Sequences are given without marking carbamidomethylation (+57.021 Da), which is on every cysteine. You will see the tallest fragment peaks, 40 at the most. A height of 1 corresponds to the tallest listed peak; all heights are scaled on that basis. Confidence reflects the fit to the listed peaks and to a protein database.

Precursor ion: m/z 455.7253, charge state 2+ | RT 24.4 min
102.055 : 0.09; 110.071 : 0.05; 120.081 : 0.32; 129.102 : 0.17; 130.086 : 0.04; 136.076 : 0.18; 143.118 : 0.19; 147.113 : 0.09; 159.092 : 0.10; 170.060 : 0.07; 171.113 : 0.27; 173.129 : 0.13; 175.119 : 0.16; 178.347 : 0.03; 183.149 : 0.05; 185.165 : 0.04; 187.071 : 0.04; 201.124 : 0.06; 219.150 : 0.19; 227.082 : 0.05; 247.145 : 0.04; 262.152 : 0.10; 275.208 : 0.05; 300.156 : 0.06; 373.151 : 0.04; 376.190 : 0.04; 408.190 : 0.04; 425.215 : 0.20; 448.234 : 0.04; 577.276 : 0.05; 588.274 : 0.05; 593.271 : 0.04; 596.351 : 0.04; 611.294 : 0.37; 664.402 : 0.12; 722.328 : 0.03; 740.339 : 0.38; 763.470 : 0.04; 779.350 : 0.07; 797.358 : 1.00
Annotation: immonium E 102.06, immonium Y 136.08, a2+ 143.12, immonium W 159.09, b2+ 171.11, y1+ 175.12, GE internal 187.07, y2+ 262.15, b3+ 300.16, GEW internal 373.15, y3-NH3+ 408.19, y3+ 425.22, y4+ 611.29, y5-H2O+ 722.33, y5+ 740.34, y6-H2O+ 779.35, y6+ 797.36
Leading candidate: IGEWYSR
Reliability: 99%
Runners-up: n/a
Error: +1.7 ppm
Cleavages seen: 6 of 6
Species: Arabidopsis thaliana

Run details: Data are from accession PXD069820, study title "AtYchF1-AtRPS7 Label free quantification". The sample was obtained from Arabidopsis thaliana. The sample: material: whole seedlings; time: 11 days old. Proteins were cut into peptides with trypsin. Setup: Orbitrap Fusion Lumos, HCD.